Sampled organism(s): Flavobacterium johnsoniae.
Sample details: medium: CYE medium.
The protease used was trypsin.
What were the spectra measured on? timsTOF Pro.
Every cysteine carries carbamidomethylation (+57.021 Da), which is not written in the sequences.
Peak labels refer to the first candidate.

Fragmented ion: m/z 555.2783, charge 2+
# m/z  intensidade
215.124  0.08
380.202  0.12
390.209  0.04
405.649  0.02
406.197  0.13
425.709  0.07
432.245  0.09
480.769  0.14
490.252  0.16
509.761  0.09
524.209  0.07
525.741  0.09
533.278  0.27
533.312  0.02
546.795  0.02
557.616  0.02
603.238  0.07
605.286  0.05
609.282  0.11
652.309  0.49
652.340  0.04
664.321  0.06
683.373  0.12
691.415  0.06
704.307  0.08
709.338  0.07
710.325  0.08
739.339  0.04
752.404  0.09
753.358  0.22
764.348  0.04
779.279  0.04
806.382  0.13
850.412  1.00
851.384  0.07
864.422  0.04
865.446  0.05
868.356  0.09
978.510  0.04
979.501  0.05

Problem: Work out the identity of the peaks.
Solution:
652.31	y_5
753.36	y_6
850.41	y_7
425.71	y_7^2+
978.51	y_8
704.31	int(PTPTFC)

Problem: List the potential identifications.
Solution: MKPTPTFCK
Posterior probability: 0.99